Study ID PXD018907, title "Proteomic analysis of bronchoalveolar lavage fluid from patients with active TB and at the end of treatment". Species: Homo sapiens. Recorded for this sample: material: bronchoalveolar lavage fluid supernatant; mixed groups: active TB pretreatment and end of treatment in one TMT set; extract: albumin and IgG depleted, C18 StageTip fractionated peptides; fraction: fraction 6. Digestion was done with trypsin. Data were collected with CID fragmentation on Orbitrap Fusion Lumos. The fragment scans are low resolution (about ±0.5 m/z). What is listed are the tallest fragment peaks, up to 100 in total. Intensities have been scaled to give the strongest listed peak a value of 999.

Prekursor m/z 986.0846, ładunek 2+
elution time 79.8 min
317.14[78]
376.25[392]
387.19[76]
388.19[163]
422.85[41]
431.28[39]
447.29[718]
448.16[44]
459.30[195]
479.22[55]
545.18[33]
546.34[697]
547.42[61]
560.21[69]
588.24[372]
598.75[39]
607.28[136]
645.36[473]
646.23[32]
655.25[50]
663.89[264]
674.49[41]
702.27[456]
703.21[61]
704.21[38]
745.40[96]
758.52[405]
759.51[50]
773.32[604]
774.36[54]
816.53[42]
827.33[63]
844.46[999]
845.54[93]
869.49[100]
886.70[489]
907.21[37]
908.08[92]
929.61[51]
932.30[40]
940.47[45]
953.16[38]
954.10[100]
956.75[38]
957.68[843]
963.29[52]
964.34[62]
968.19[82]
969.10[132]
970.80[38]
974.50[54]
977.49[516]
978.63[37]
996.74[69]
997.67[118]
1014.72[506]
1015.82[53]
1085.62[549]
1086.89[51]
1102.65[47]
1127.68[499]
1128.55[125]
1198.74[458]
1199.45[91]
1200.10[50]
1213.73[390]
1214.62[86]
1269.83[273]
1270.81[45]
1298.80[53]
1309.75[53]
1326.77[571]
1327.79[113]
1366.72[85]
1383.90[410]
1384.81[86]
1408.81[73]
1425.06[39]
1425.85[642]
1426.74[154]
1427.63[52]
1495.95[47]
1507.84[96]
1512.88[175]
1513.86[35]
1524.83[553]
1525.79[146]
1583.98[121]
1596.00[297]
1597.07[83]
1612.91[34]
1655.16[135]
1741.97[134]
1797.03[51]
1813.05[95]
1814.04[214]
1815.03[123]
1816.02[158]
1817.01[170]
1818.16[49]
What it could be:
  [+229.1629]-SAAENAALQQLVVAK[+229.1629] | very strong
PTMs: a TMT 6/10/11-plex tag on the N-terminus and a TMT 6/10/11-plex tag on K15; Chemical formula: C81[13C]8H153N21[15N]2O26; Calculated monoisotopic mass: 1970.1566 Da; Error: -1.0 ppm; Source protein: Pulmonary surfactant-associated protein D (SFTPD, P35247); Protein's organism: Homo sapiens; Measured neutral mass: 1970.155 Da; Order not shown by the fragments: none
Annotated peaks:
- 844.46: b7
- 447.29: y2
- 546.34: y3
- 1425.85: b12
- 773.32: b6
- 1326.77: b11
- 1524.83: b13
- 1085.62: b9
- 977.49: p-H2O^2
- 1014.72: y7
- 1127.68: y8
- 886.70: y6
- 645.36: y4
- 1198.74: y9
- 702.27: b5
- 1383.90: y11
- 758.52: y5
- 376.25: y1
- 1213.73: b10
- 588.24: b4
- 1596.00: b14
- 1269.83: y10
- 459.30: b3
- 1512.88: y12
- 388.19: b2
- 1426.74: b12 iso1
- 1525.79: b13 iso1
- 1655.16: y14
- 1128.55: y8 iso1
- 1583.98: y13
- 997.67: y7-NH3
- 1327.79: b11 iso1
- 869.49: y6-NH3
- 1507.84: b13-NH3
- 745.40: a6
- 845.54: b7 iso1
- 1214.62: b10 iso1
- 1384.81: y11 iso1
- 1597.07: b14 iso1
- 317.14: b1
- 1408.81: b12-NH3
- 996.74: y7-H2O
- 827.33: b7-NH3
- 703.21: b5 iso1
- 547.42: y3 iso1
- 774.36: b6 iso1
- 1298.80: a11
- 1015.82: y7 iso1
- 1309.75: b11-NH3
- 929.61: a8
- 759.51: y5 iso1
- 1495.95: y12-NH3
- 1270.81: y10 iso1
- 940.47: b8-NH3
- 448.16: y2 iso1
- 816.53: a7
- 674.49: a5
- 431.28: a3
- 1513.86: y12 iso1
- 646.23: y4 iso1